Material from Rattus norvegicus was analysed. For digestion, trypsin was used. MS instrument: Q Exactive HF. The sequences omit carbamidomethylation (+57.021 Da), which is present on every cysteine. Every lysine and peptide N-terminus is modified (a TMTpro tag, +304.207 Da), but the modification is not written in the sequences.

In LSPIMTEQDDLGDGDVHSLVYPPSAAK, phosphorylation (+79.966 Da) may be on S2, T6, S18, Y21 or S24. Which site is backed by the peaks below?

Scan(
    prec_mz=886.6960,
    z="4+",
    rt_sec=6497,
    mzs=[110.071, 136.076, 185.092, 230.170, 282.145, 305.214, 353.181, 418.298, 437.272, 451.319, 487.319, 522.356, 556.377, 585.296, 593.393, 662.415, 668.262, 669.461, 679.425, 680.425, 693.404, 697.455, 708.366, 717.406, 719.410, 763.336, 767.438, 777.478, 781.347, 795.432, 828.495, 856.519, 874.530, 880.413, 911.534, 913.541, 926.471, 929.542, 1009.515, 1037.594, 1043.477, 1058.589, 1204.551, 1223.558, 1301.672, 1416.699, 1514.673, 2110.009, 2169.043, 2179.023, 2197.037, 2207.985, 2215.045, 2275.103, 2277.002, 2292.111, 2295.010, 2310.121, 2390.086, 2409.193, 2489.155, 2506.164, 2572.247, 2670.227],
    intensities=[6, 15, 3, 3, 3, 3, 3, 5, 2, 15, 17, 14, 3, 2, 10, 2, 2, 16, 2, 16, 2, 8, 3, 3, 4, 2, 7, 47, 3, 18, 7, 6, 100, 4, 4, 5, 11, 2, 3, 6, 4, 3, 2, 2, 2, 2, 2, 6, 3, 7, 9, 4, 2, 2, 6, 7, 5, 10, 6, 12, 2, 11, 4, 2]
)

The modification is on S2: LS(+79.97)PIMTEQDDLGDGDVHSLVYPPSAAK. S2 accounts for b2 at 585.296, b4 at 795.432 and b5 at 926.471, which T6 cannot do. Ion(s) b4 at 795.432, b5 at 926.471 and b17 at 2207.985: match for S2, no match for S18. Fits S2, not Y21: b4 at 795.432, b5 at 926.471 and y7 at 1037.594.

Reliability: very high
Assignments:
m/z 110.071: imm H
m/z 136.076: imm Y
m/z 185.092: int(PS)
m/z 282.145: int(PPS)
m/z 305.214: cleaved tag
m/z 353.181: int(PPSA)
m/z 418.298: b1
m/z 451.319: y1
m/z 487.319: b2-H3PO4
m/z 522.356: y2
m/z 585.296: b2
m/z 593.393: y3
m/z 662.415: y4-H2O
m/z 680.425: y4
m/z 697.455: b4-H3PO4
m/z 767.438: a4
m/z 777.478: y5
m/z 795.432: b4
m/z 828.495: b5-H3PO4
m/z 856.519: y6-H2O
m/z 874.530: y6
m/z 926.471: b5
m/z 929.542: b6-H3PO4
m/z 1009.515: b6-H2O
m/z 1037.594: y7
m/z 1058.589: b7-H3PO4
m/z 1204.551: b19^2
m/z 1301.672: b9-H3PO4
m/z 1416.699: b10-H3PO4
m/z 1514.673: b10
m/z 2110.009: b17-H3PO4
m/z 2197.037: b18-H3PO4
m/z 2207.985: b17
m/z 2277.002: b18-H2O
m/z 2295.010: b18
m/z 2310.121: b19-H3PO4
m/z 2390.086: b19-H2O
m/z 2409.193: b20-H3PO4
m/z 2489.155: b20-H2O
m/z 2572.247: b21-H3PO4
m/z 2670.227: b21